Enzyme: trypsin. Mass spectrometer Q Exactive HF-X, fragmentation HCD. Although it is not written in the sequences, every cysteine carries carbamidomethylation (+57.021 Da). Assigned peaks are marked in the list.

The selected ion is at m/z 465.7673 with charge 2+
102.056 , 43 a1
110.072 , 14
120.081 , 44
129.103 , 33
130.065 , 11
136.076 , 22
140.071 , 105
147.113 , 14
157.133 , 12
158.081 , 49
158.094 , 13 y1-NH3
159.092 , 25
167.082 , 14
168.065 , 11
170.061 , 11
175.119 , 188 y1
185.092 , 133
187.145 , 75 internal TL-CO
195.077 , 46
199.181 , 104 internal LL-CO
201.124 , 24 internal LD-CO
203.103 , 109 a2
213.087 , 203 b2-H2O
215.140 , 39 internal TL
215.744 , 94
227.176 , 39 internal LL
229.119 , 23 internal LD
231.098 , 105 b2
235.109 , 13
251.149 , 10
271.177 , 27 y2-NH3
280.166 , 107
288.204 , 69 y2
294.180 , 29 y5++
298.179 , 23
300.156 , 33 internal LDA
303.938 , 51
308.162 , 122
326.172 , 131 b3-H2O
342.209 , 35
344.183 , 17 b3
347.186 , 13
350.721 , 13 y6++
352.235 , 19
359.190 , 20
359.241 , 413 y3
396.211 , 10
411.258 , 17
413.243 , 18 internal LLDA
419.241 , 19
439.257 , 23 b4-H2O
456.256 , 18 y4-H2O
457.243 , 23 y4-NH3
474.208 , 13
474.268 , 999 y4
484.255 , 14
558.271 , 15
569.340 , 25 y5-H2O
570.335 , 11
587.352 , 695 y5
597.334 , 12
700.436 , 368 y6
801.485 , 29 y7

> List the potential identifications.
ETLLDAIR
Confidence: almost certain

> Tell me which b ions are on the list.
b2 and b3.

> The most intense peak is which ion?
Peak at m/z 474.268, assigned y4: the last 4 residues (DAIR), charge 1+.